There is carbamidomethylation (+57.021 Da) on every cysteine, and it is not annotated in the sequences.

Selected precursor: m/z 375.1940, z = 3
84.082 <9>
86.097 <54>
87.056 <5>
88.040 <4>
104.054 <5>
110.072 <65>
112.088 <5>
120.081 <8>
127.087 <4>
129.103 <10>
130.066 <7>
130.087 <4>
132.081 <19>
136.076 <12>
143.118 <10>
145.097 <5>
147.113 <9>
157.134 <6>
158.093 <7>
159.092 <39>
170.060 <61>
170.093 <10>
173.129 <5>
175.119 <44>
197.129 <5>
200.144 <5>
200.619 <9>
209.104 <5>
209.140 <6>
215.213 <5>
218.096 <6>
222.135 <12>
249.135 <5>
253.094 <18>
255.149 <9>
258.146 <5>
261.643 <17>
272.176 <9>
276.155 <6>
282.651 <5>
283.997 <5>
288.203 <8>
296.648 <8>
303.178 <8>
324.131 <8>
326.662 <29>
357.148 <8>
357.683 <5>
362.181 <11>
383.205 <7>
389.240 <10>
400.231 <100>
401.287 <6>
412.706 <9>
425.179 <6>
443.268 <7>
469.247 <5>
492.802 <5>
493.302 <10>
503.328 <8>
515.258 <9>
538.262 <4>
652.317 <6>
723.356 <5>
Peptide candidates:
  WLTAHDPGAR (0.99)
Calculated monoisotopic mass: 1122.5570 Da
Intensity explained: 56%
Cleavages seen: 8 of 9
Taxon: Candidatus Nitrospira
Precursor neutral mass: 1122.560 Da
Residues the ladder does not order: G8-A9
Annotation:
84.082 <9> [unassigned]
86.097 <54> [imm L/I]
87.056 <5> [unassigned]
88.040 <4> [imm D]
104.054 <5> [unassigned]
110.072 <65> [imm H]
112.088 <5> [imm R-NH3]
120.081 <8> [unassigned]
127.087 <4> [unassigned]
129.103 <10> [unassigned]
130.066 <7> [unassigned]
130.087 <4> [unassigned]
132.081 <19> [unassigned]
136.076 <12> [unassigned]
143.118 <10> [unassigned]
145.097 <5> [unassigned]
147.113 <9> [unassigned]
157.134 <6> [unassigned]
158.093 <7> [y_1-NH3]
159.092 <39> [imm W]
170.060 <61> [unassigned]
170.093 <10> [unassigned]
173.129 <5> [unassigned]
175.119 <44> [y_1]
197.129 <5> [unassigned]
200.144 <5> [unassigned]
200.619 <9> [y_4++]
209.104 <5> [int AH]
209.140 <6> [unassigned]
215.213 <5> [unassigned]
218.096 <6> [unassigned]
222.135 <12> [unassigned]
249.135 <5> [unassigned]
253.094 <18> [int HD]
255.149 <9> [unassigned]
258.146 <5> [unassigned]
261.643 <17> [unassigned]
272.176 <9> [a_2]
276.155 <6> [unassigned]
282.651 <5> [unassigned]
283.997 <5> [unassigned]
288.203 <8> [unassigned]
296.648 <8> [unassigned]
303.178 <8> [y_3]
324.131 <8> [int AHD]
326.662 <29> [y_6++]
357.148 <8> [unassigned]
357.683 <5> [unassigned]
362.181 <11> [y_7++]
383.205 <7> [b_3-H2O]
389.240 <10> [unassigned]
400.231 <100> [y_4]
401.287 <6> [unassigned]
412.706 <9> [y_8++]
425.179 <6> [int TAHD]
443.268 <7> [unassigned]
469.247 <5> [y_9++]
492.802 <5> [unassigned]
493.302 <10> [unassigned]
503.328 <8> [unassigned]
515.258 <9> [y_5]
538.262 <4> [unassigned]
652.317 <6> [y_6]
723.356 <5> [y_7]

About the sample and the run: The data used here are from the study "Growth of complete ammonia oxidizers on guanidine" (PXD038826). The analysed material came from Candidatus Nitrospira inopinata. Digested with trypsin. Note that the data were acquired on Q Exactive HF with HCD fragmentation.